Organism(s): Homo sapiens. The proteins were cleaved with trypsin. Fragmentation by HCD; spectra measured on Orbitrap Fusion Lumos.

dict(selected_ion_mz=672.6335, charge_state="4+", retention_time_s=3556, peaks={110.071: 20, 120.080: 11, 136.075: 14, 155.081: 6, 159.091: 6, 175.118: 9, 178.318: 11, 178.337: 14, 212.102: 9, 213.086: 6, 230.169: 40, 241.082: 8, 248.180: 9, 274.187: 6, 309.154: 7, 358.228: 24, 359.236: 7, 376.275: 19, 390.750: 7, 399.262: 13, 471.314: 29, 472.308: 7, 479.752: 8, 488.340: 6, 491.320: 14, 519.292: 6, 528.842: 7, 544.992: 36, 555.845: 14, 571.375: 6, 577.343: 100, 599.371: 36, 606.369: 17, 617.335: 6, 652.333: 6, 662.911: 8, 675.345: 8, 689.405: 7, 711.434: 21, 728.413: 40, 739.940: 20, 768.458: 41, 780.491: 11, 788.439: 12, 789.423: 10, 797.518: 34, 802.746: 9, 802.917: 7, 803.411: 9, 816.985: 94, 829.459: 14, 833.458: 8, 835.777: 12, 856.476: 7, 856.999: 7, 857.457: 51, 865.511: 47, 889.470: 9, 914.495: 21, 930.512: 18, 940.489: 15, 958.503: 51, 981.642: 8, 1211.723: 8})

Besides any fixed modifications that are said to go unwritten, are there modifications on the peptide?
Yes, report a TMT 6/10/11-plex tag on the N-terminus and a TMT 6/10/11-plex tag on K21.

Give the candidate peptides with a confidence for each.
(tmt)-QLQEETPPGGPLTEALPPARK(tmt)
Reliability: 0.99

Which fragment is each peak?
376.275 y1, 797.518 y5, 399.262 y5^2, 981.642 y7, 491.320 y7^2, 555.845 y8^2, 1211.723 y9, 606.369 y9^2, 662.911 y10^2, 711.434 y11^2, 739.940 y12^2, 768.458 y13^2, 816.985 y14^2, 544.992 y14^3, 865.511 y15^2, 577.343 y15^3, 358.228 b1, 471.314 b2, 599.371 b3, 728.413 b4, 857.457 b5, 958.503 b6, 780.491 y5-NH3, 390.750 y5-NH3^2, 856.999 y15-NH3^2, 940.489 b6-H2O, 571.375 a3, 829.459 a5, 930.512 a6, 155.081 internal PG, 212.102 internal PGG, 309.154 internal PPGG, 519.292 internal PPGGPL, 230.169 cleaved tag

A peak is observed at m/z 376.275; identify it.
The peak at m/z 376.275 is assigned to y1, which represents the last residue (K), charge 1+.

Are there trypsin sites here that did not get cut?
1 skipped, after R20.

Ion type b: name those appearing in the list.
b1, b2, b3, b4, b5 and b6.